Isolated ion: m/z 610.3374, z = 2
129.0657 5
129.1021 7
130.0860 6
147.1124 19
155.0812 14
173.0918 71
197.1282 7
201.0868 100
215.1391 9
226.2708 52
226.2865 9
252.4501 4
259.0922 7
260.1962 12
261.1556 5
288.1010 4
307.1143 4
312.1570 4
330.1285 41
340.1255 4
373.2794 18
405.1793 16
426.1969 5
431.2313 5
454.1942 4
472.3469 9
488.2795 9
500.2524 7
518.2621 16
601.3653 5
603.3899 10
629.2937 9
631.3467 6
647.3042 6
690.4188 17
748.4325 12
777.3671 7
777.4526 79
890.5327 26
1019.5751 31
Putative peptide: AEEISSMVLIK [90%]
Mods: none
Intensity explained: 70%
Cleavages seen: 9 of 10
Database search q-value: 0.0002
Measured neutral mass: 1218.660 Da
Residues the ladder does not order: A1-E2
What each peak is: 129.1021 y1-H2O, 130.0860 y1-NH3, 147.1124 y1, 173.0918 a2, 201.0868 b2, 259.0922 int(EE), 260.1962 y2, 330.1285 b3, 373.2794 y3, 405.1793 int(SSMV), 431.2313 int(SMVL), 472.3469 y4, 603.3899 y5, 690.4188 y6, 777.4526 y7, 890.5327 y8, 1019.5751 y9

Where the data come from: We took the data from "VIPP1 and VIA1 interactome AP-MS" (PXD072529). Species in the dataset: Synechocystis sp. PCC 6803 and Chlamydomonas reinhardtii. Sample conditions: extract: co-immunoprecipitation eluate, in-gel trypsin digest. Cleavage enzyme: trypsin. Frag. method: HCD.